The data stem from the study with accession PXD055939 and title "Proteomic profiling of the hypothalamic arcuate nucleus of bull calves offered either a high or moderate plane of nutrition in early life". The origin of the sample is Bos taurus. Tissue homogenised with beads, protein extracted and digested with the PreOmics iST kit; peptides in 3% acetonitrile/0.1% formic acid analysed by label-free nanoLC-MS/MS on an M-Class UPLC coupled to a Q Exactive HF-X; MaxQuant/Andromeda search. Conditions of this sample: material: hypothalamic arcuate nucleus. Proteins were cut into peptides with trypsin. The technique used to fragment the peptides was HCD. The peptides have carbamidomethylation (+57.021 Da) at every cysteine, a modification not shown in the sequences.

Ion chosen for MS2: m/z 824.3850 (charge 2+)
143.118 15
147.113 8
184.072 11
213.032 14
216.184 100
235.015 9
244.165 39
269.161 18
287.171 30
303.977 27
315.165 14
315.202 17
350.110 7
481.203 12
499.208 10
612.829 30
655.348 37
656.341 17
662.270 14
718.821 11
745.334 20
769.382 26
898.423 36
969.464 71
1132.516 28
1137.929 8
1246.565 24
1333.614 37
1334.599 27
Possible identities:
#1 GSGISNYAENPQDAPK | confident, 99%
PTMs: none
Theoretical neutral mass: 1646.7536 Da
Precursor mass error: +1.1 ppm
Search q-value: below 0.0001
Protein: apyrase (ENTPD3, A0A3Q1MDD8)
Residues: 96-111
Ions assigned:
147.113	y1+
244.165	y2+
315.202	y3+
769.382	y7+
898.423	y8+
969.464	y9+
1132.516	y10+
1246.565	y11+
315.165	b4+
184.072	b3-H2O+
662.270	b7-NH3+
287.171	a4+